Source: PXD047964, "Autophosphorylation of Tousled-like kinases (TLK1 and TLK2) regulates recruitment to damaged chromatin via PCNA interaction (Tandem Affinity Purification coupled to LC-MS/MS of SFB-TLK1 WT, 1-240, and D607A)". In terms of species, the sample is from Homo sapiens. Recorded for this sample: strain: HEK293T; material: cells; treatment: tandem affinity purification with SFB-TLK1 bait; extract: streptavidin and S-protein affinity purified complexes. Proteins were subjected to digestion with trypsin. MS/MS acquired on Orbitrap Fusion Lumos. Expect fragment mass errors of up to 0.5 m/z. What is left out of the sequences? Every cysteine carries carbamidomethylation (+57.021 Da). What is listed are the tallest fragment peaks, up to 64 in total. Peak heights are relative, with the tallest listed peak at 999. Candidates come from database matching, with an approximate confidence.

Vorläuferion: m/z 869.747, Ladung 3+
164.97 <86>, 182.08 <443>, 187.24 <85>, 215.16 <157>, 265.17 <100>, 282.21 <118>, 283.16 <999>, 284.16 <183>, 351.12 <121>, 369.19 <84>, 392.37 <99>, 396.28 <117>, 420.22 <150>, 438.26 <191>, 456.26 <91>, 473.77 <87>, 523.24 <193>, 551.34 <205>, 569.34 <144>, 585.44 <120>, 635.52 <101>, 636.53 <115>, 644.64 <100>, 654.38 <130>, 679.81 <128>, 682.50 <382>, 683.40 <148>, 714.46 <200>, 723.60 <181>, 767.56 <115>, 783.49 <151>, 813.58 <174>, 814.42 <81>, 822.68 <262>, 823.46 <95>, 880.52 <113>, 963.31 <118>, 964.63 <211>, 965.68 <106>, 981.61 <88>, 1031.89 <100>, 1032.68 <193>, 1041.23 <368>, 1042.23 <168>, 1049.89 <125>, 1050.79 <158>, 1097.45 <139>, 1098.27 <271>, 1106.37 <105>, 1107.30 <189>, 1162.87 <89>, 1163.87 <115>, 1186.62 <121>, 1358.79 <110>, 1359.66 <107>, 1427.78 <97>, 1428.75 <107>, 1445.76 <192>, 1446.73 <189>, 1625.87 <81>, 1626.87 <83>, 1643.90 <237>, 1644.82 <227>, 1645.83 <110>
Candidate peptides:
- SN(+0.98)SSGNLHM(+15.99)AGLTASPTPPSSSIITY - 55%
- SNSSGN(+0.98)LHM(+15.99)AGLTASPTPPSSSIITY - 25%
Positional isomers that this scan does not fully resolve.
Precursor neutral mass: 2606.219 Da
Ion assignments (first sequence):
182.08 → y1
265.17 → y2-H2O
283.16 → y2
396.28 → y3
635.52 → b13-H2O++
644.64 → b13++
679.81 → b14++
714.46 → b15-H2O++
723.60 → b15++
813.58 → b17-H2O++
822.68 → b17++
963.31 → b20++
964.63 → y9
965.68 → y9 isotope
1041.23 → b22-H2O++
1162.87 → y11
1186.62 → b12
1358.79 → b14
1359.66 → b14 isotope
1427.78 → b15-H2O
1445.76 → b15
1446.73 → b15 isotope
1625.87 → b17-H2O
1626.87 → b17-H2O isotope
1643.90 → b17
1644.82 → b17 isotope